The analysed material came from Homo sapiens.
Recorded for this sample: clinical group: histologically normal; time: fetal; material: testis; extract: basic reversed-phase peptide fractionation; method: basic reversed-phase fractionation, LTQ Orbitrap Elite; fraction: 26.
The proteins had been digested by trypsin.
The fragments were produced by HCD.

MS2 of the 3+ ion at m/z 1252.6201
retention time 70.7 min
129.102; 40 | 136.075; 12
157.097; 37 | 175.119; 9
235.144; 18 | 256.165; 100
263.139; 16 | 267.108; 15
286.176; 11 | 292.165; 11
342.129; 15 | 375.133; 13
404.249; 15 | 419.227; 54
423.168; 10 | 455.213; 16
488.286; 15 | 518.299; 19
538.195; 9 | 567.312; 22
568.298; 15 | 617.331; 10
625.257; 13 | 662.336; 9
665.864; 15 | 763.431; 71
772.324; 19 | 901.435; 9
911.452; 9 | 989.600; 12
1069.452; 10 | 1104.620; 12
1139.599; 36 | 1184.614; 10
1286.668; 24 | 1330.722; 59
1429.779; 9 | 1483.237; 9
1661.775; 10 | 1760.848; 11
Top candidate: [+42.0106]-LVYVC[+57.0215]DPVLGDKWDGEGSMYVPEDLLPVYKEK, fairly confident, 90%
Cleavages seen: 8 of 31 | Source protein: Pyridoxal kinase (PDXK, O00764) | Species: Homo sapiens | Precursor neutral mass: 3754.838 Da | Order not shown by the fragments: L1-Y20, P27-V28, K30-K32
Annotated peaks: 404.249: y3, 567.312: y4, 763.431: y6, 989.600: y8, 1104.620: y9, 617.331: y10^2, 1330.722: y11, 665.864: y11^2, 1429.779: y12, 129.102: y1-H2O, 342.129: internal PED, 375.133: internal VC[+57.0215]D, 423.168: internal YVC[+57.0215], 455.213: internal PEDL, 488.286: internal PVYK, 538.195: internal YVC[+57.0215]D, 568.298: internal PEDLL, 136.075: imm Y